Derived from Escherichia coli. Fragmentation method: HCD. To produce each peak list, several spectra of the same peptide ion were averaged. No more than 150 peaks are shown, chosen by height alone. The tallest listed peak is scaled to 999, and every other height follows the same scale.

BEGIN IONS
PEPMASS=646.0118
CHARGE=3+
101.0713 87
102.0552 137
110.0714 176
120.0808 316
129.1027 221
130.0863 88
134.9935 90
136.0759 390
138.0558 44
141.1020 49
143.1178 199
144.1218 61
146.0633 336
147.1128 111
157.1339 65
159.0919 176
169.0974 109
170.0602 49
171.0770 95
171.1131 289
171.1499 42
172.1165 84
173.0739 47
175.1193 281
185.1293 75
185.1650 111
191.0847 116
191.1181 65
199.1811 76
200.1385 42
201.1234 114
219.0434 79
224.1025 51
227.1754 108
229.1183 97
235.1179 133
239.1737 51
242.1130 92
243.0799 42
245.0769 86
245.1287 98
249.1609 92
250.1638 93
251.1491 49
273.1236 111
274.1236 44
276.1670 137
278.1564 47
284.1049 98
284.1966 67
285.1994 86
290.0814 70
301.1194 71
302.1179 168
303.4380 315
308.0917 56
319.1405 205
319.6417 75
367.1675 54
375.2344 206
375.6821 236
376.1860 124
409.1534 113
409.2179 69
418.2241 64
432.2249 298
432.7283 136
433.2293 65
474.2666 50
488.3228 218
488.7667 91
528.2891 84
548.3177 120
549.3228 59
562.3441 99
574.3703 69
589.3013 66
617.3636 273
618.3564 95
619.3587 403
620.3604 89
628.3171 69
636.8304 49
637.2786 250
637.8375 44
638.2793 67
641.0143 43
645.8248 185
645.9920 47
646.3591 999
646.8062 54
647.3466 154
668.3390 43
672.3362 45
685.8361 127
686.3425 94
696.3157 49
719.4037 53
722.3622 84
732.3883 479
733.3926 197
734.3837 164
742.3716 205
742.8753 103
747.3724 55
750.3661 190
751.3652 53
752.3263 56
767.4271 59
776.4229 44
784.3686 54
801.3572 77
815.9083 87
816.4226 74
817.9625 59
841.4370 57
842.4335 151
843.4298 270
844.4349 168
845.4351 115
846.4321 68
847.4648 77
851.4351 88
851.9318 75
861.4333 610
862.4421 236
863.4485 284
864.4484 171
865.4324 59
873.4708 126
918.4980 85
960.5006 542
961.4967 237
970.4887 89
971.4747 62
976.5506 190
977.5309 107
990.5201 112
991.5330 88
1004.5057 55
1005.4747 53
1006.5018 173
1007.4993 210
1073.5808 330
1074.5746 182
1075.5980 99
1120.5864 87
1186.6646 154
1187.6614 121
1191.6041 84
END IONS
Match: (ac)-MQTPHILIVEDELVTR (confidence 0.99)
Formula: C85H142N22O27S
Intensity explained: 49%
Bonds covered: 13 of 15
Protein: Aerobic respiration control protein ArcA (arcA, P0A9Q1)
Identified fragments: 101.0713 -> Q immonium | 102.0552 -> E immonium | 110.0714 -> H immonium | 146.0633 -> a1 | 175.1193 -> y1 | 199.1811 -> internal IL-CO | 201.1234 -> internal VT | 227.1754 -> internal IL | 229.1183 -> internal VE | 235.1179 -> internal PH | 245.0769 -> internal ED | 251.1491 -> internal HI | 274.1236 -> a2 | 276.1670 -> y2 | 284.1049 -> b2-H2O | 302.1179 -> b2 | 319.1405 -> b5^2 | 319.6417 -> b5^2 isotope | 367.1675 -> b6-NH3^2 | 375.2344 -> y3 | 375.6821 -> b6^2 | 376.1860 -> b6^2 isotope | 432.2249 -> b7^2 | 432.7283 -> b7^2 isotope | 433.2293 -> b7^2 2nd isotope | 488.3228 -> y4 | 488.7667 -> b8^2 | 528.2891 -> y9-H2O^2 | 574.3703 -> internal PHILI | 617.3636 -> y5 | 618.3564 -> y5 isotope | 637.2786 -> b5 | 638.2793 -> b5 isotope | 722.3622 -> a6 | 732.3883 -> y6 | 733.3926 -> y6 isotope | 734.3837 -> y6 2nd isotope | 750.3661 -> b6 | 751.3652 -> b6 isotope | 767.4271 -> y13^2 | 817.9625 -> y14^2 | 843.4298 -> y7-H2O | 844.4349 -> y7-H2O isotope | 845.4351 -> y7-H2O 2nd isotope | 846.4321 -> y7-H2O 3rd isotope | 861.4333 -> y7 | 862.4421 -> y7 isotope | 863.4485 -> b7 | 864.4484 -> b7 isotope | 873.4708 -> y15-NH3^2 | 960.5006 -> y8 | 961.4967 -> y8 isotope | 1073.5808 -> y9 | 1074.5746 -> y9 isotope | 1075.5980 -> b9 | 1186.6646 -> y10 | 1187.6614 -> y10 isotope